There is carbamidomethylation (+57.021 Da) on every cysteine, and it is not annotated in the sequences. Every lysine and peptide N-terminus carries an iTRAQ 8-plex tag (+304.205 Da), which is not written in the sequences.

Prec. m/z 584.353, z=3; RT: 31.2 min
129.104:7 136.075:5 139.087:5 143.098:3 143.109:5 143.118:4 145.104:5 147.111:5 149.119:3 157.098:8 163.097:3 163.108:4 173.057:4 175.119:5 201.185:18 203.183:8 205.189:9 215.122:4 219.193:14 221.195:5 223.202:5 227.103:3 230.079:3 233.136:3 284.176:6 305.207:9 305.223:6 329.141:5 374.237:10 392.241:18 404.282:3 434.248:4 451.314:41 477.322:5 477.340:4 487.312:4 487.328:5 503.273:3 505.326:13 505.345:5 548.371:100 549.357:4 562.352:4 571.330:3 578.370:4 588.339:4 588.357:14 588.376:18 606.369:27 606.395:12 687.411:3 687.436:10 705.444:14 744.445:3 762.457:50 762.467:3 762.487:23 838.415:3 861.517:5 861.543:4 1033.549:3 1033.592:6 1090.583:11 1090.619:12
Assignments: 451.314 [y1] | 548.371 [y2] | 392.241 [b1] | 505.326 [b2] | 606.369 [b3] | 705.444 [b4] | 762.467 [b5] | 861.543 [b6] | 1033.592 [b8] | 1090.619 [b9] | 487.312 [b2-H2O] | 588.357 [b3-H2O] | 687.436 [b4-H2O] | 744.445 [b5-H2O] | 477.340 [a2] | 578.370 [a3] | 129.104 [int. VG-CO] | 157.098 [int. VG] | 173.057 [int. GD] | 230.079 [int. GDG]
Candidate: SLTVGVGDGLPK (very high, 99%)
Modified residues: only the fixed ones; Chemical formula: C64[13C]14H135N19[15N]2O23; Calculated mass: 1750.0450 Da; Intensity explained: 48%; From protein: Myosin IF (MYO1F, A0ABI7ZIB5); Organism: Felis catus; Precursor neutral mass: 1750.037 Da; Order taken from the database: G7-D8

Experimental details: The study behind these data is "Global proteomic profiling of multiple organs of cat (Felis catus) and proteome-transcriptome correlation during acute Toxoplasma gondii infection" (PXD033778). Species sampled: Felis catus. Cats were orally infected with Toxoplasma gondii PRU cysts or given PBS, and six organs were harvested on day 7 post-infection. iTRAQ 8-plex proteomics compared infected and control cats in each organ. The sample: time: 7 days post-infection. The enzyme used for digestion was trypsin. The instrument was TripleTOF 5600.